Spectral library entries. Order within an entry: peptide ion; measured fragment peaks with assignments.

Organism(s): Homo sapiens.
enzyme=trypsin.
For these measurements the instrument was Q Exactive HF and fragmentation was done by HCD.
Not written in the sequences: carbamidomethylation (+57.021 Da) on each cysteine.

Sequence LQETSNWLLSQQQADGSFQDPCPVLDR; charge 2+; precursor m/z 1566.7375
175.118 = 12.8 = y1+, 242.148 = 4.1 = b2+, 258.110 = 1.6, 290.144 = 7.7 = y2+
301.127 = 1.7 = NW internal, 359.154 = 1.9 = QET internal, 371.190 = 2.8 = b3+, 388.159 = 2.6 = SNW internal
403.227 = 11.3 = y3+, 414.212 = 2.3 = NWL internal, 472.240 = 1.7 = b4+, 489.206 = 1.9 = TSNW internal
501.243 = 2.3 = SNWL internal, 599.347 = 19.1 = y5+, 600.237 = 2.8, 602.294 = 1.7
614.328 = 1.9, 618.247 = 2.2, 638.272 = 2.4, 655.298 = 1.6 = b6-H2O+
656.284 = 2.5 = b6-NH3+, 673.308 = 1.7 = b6+, 696.292 = 1.6, 713.320 = 2.6
714.307 = 2.3, 729.279 = 3.3, 731.335 = 2.1, 759.378 = 2.5 = y6+
797.343 = 1.8, 814.371 = 2.8, 824.354 = 3.2, 825.339 = 1.9
826.403 = 1.8, 827.392 = 2.3, 831.397 = 1.9 = a7+, 838.419 = 1.9 = y7-H2O+
839.408 = 2.2 = y7-NH3+, 841.380 = 2.6 = b7-H2O+, 842.365 = 7.2 = b7-NH3+, 844.420 = 2.0
856.429 = 100.0 = y7+, 859.390 = 6.7 = b7+, 927.453 = 3.4, 937.437 = 3.6
954.455 = 3.3 = b8-H2O+, 955.448 = 8.8 = b8-NH3+, 971.456 = 11.6 = y8+, 1068.531 = 5.0 = b9-NH3+
1085.556 = 3.9 = b9+, 1099.514 = 5.0 = y9+, 1246.582 = 6.5 = y10+, 1333.614 = 2.9 = y11+
1390.635 = 16.2 = y12+, 1505.662 = 7.3 = y13+, 1576.699 = 7.7 = y14+, 1687.736 = 2.5 = y15-NH3+
1704.757 = 4.3 = y15+, 1815.798 = 2.9 = y16-NH3+, 1832.821 = 3.5 = y16+, 1943.849 = 1.9 = y17-NH3+
1960.883 = 2.3 = y17+, 2047.900 = 8.9 = y18+, 2160.988 = 4.4 = y19+, 2274.070 = 2.2 = y20+
P(correct): 99%